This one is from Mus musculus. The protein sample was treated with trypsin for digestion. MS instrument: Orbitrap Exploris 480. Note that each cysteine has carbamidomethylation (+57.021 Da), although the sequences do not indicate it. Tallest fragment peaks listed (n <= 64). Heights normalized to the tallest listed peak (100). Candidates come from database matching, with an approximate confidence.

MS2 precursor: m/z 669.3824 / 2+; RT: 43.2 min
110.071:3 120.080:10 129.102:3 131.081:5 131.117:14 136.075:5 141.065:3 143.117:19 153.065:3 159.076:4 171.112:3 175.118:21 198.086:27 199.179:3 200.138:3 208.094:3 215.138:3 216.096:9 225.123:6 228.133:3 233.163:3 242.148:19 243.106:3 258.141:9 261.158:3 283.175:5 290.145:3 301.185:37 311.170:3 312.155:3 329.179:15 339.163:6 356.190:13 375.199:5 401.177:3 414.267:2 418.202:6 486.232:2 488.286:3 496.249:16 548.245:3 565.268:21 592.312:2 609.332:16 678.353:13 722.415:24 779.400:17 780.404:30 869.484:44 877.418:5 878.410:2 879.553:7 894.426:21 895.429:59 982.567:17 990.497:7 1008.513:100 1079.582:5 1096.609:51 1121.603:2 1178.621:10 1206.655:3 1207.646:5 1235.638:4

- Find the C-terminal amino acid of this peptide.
  R (arginine).

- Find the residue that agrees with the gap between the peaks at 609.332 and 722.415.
  The gap amounts to 113.083; the matching residue is leucine or isoleucine (L/I) at residue mass 113.084.

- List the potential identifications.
  LQNLFLIGYTR
Match confidence: firm

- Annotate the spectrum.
    1096.61 y9
  869.48 y7
  722.42 y6
  175.12 y1
  242.15 b2
  982.57 y8
  609.33 y5
  496.25 y4
  356.19 b3
  120.08 immonium F
  225.12 b2-NH3
  339.16 b3-NH3
  375.20 internal-NLF
  1207.65 y10-NH3
  136.08 immonium Y
  1079.58 y9-NH3
  1206.66 y10-H2O
  488.29 internal-NLFL
Likely co-fragmented peptide: ASGIIDTLFQDR (2+), giving b2 159.08, b3 216.10, y2 290.15, b4 329.18, y3 418.20, y4 565.27, y5 678.35, y6 779.40, y7 894.43